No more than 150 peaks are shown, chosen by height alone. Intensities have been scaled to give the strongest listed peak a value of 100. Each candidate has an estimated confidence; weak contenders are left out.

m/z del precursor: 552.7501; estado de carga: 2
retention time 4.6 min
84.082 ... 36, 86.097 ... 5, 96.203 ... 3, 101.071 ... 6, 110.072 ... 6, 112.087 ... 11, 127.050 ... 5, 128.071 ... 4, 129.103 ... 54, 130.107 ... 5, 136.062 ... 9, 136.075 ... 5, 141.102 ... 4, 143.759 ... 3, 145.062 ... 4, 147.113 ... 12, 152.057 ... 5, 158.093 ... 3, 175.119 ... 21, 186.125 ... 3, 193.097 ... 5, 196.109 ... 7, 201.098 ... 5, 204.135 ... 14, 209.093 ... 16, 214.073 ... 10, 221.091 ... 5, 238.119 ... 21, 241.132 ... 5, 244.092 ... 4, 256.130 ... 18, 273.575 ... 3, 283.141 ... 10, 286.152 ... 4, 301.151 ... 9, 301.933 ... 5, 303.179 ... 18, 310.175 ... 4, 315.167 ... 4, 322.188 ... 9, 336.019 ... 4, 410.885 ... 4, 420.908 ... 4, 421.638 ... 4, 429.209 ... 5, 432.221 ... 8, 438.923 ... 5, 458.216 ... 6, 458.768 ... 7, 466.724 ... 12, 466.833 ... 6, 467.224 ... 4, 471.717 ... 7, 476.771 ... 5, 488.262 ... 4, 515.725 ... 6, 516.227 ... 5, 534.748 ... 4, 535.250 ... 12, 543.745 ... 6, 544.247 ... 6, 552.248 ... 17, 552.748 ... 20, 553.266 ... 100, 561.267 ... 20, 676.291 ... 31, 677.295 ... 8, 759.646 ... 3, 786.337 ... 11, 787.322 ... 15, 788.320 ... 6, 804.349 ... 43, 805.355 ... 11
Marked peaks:
175.119  y1 +R
303.179  y2 +Q
432.221  y3 +E
561.267  y4 +E
676.291  y5 +D
804.349  y6 +Q
466.724  y7²⁺ +K
301.151  b2 +[+57.0215]-DK
429.209  b3 +Q
158.093  y1-NH3
286.152  y2-NH3
786.337  y6-H2O
787.322  y6-NH3
458.216  y7-NH3²⁺
283.141  b2-H2O
145.062  a1
543.745  precursor-H2O²⁺
552.748  precursor²⁺
84.082  immonium K-NH3
101.071  immonium Q
112.087  immonium R-NH3
467.224  y7²⁺ 13C
544.247  precursor-H2O²⁺ 13C
677.295  y5 13C
788.320  y6-NH3 13C
805.355  y6 13C
ID: [+57.0215]-DKQDEEQR (good, 90%)
Modifications: carbamidomethylation on the N-terminus | Precursor error: +1.2 ppm | Bond coverage: 7 of 7 | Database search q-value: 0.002 | Source protein: Calreticulin (CALR, P27797) | Observed mass: 1103.486 Da | Order not shown by the fragments: none

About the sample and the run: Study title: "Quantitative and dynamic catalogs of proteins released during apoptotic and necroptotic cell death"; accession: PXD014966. The sample originates from Homo sapiens. The protein sample was treated with trypsin for digestion. Fragmented by HCD.